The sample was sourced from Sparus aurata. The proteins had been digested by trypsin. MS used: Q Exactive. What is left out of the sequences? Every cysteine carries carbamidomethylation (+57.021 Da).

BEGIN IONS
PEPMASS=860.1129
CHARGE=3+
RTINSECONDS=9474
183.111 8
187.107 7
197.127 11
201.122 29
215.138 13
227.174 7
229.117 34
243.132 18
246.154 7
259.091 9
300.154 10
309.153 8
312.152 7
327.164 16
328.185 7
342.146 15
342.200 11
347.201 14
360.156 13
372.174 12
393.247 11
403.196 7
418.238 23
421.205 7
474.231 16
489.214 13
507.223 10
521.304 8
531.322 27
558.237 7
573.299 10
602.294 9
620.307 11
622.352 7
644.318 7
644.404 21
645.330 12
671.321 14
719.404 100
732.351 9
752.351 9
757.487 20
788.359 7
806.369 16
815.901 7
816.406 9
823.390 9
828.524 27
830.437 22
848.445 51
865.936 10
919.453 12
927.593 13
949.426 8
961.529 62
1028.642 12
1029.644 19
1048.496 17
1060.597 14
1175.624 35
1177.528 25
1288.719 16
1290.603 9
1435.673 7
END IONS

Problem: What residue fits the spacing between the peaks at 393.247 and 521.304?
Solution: Subtraction gives 128.057, which matches the residue mass of glutamine (Q) (128.059).

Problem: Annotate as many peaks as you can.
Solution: 393.247: y3 +FVK | 197.127: y3^2 | 521.304: y4 +Q | 622.352: y5 +T | 719.404: y6 +P | 848.445: y7 +E | 961.529: y8 +I | 1060.597: y9 +V | 1175.624: y10 +D | 830.437: y14^2 | 229.117: b2 +EV | 360.156: b3 +M | 507.223: b4 +F | 620.307: b5 +L | 806.369: b7 +GE | 919.453: b8 +L | 1048.496: b9 +E | 1177.528: b10 +E | 342.146: b3-H2O | 489.214: b4-H2O | 602.294: b5-H2O | 788.359: b7-H2O | 201.122: a2 | 215.138: internal-EL-CO | 227.174: internal-IL | 243.132: internal-EL | 259.091: internal-EE | 300.154: internal-LGE | 309.153: internal-PTQ-H2O | 327.164: internal-PTQ | 328.185: internal-LDV | 342.200: internal-ILD | 372.174: internal-ELE | 474.231: internal-PTQF | 573.299: internal-PTQFV

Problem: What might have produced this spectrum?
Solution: EVMFLGELEEILDVIEPTQFVK 0.99
Likely also present: VGYTPDVLTDATAELTVALLLATAR [z=3] - 246.154: y2 | 347.201: y3 | 418.238: y4 | 421.205: b4 | 531.322: y5 | 644.404: y6 | 732.351: b7 | 757.487: y7 | 828.524: y8 | 927.593: y9 | 1028.642: y10